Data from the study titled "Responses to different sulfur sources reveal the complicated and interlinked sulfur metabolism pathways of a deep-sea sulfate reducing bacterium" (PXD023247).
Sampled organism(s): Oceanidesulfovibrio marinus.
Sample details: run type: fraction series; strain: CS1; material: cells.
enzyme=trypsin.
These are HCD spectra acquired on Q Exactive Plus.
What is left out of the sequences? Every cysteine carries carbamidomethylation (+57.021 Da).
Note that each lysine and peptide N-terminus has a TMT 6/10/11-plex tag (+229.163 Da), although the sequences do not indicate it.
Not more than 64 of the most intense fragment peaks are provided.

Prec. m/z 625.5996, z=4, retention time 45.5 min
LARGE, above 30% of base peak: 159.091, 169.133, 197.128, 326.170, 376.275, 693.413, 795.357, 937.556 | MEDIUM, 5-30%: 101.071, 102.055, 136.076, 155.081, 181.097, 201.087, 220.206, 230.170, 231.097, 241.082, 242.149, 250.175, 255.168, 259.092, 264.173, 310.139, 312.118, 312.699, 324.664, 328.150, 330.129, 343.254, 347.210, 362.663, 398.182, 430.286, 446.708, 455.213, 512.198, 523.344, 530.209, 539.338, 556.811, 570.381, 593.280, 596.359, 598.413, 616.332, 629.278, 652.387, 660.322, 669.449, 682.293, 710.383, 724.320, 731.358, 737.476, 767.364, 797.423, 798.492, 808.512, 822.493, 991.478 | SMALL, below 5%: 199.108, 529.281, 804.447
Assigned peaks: [(101.071, "imm Q"), (102.055, "imm E"), (136.076, "imm Y"), (230.170, "intact tag"), (310.139, "int EPT-H2O"), (328.150, "int EPT"), (343.254, "b1"), (347.210, "y4^2"), (376.275, "y1"), (430.286, "b2"), (530.209, "int PTESD"), (539.338, "y2"), (596.359, "y3"), (629.278, "int PTESDV"), (693.413, "y4"), (737.476, "b5"), (804.447, "y5-NH3"), (808.512, "b6"), (937.556, "b7")]
Peptide call: ISPPIAEPTESDVLQPGYK, high, 99%
Modified residues: only the fixed ones
Molecular formula: C108[13C]8H185N23[15N]2O35
Calculated monoisotopic mass: 2498.3674 Da
Share of listed intensity explained: 33%
Backbone bonds with an ion: 9 of 18
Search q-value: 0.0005